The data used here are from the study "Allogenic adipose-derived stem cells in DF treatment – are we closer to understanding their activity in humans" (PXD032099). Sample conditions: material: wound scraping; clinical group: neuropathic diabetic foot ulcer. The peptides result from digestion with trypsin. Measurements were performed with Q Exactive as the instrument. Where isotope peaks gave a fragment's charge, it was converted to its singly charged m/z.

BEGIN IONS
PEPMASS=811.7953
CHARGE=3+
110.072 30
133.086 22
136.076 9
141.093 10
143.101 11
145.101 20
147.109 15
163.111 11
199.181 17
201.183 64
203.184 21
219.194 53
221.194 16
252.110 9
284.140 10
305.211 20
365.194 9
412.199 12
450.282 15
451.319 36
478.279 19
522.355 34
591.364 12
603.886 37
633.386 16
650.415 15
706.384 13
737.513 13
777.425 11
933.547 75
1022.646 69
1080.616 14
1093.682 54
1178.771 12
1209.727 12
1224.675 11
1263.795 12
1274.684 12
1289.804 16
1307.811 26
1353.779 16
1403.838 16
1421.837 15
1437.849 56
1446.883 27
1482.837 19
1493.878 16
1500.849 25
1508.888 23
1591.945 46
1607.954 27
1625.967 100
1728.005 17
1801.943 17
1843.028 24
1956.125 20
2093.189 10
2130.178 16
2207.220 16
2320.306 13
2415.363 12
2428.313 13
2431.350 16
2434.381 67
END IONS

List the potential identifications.
ILGGHLDAK(+304.21)GSFPWQAK(+304.21)
Confidence: 0.99

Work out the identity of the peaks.
933.547 -> y5 | 451.319 -> y1 | 522.355 -> y2 | 110.072 -> imm(H) | 1500.849 -> b12 | 1843.028 -> y11 | 305.211 -> tag ion | 1956.125 -> y12 | 1482.837 -> b12-18 | 478.279 -> b5 | 1728.005 -> y10 | 199.181 -> a2 | 2207.220 -> y15 | 633.386 -> y3-17 | 1353.779 -> b11 | 650.415 -> y3 | 450.282 -> a5 | 1080.616 -> y6 | 706.384 -> b7 | 2320.306 -> y16 | 1209.727 -> b9 | 412.199 -> internal PWQ | 591.364 -> b6 | 1224.675 -> y8 | 777.425 -> b8 | 2093.189 -> y13 | 252.110 -> internal GGH | 365.194 -> internal LGGH

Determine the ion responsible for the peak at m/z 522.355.
That's y2 at m/z 522.355, in other words the last 2 residues (AK), charge 1+.